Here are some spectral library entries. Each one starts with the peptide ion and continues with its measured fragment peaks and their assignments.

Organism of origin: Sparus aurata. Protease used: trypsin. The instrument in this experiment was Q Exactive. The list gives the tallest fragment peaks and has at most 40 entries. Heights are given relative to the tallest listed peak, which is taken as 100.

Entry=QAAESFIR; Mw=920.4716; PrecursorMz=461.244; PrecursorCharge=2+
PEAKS
[70.066, 63]
[72.081, 54]
[74.060, 18]
[84.045, 22] = Imm-E-H2O
[84.081, 38]
[86.097, 100] = Imm-L/I
[87.055, 7]
[91.057, 9]
[101.071, 14] = a1
[102.055, 18] = Imm-E
[110.071, 10]
[120.080, 23] = Imm-F
[129.102, 35]
[130.086, 16]
[136.075, 13]
[143.117, 9]
[147.112, 26]
[154.097, 8]
[155.081, 17]
[167.055, 7]
[171.112, 8]
[173.091, 15]
[175.118, 30] = y1
[183.076, 10] = b2-NH3
[201.086, 8]
[215.138, 11]
[216.097, 8]
[235.106, 13]
[243.133, 8]
[244.164, 8]
[288.202, 11] = y2
[359.026, 48]
[411.719, 7]
[429.087, 13]
[435.269, 14] = y3
[452.235, 14] = parent-H2O^2+
[506.306, 22]
[522.301, 10] = y4
[721.396, 9]
[722.380, 10] = y6
How sure: confident

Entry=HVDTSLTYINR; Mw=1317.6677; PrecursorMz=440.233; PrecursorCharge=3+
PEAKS
[110.071, 97] = Imm-H
[120.080, 23]
[129.102, 100]
[130.086, 14]
[136.075, 83] = Imm-Y
[147.112, 25]
[157.096, 12]
[175.118, 31] = y1
[185.091, 10]
[185.164, 58]
[187.143, 11]
[199.179, 13]
[209.139, 27] = a2
[213.159, 11]
[225.649, 10]
[237.122, 18]
[237.134, 31] = b2
[239.647, 10]
[262.138, 23]
[272.134, 16] = y2-NH3
[279.133, 52]
[289.160, 24] = y2
[291.133, 11]
[292.164, 12]
[313.233, 21]
[341.228, 29]
[357.194, 11]
[366.199, 14]
[377.164, 10]
[402.244, 55] = y3
[421.206, 11]
[450.291, 38]
[478.286, 79]
[490.249, 13]
[504.217, 15]
[522.228, 28] = b5-H2O
[540.239, 21] = b5
[565.307, 50] = y4
[666.353, 46] = y5
[667.294, 23]
How sure: probable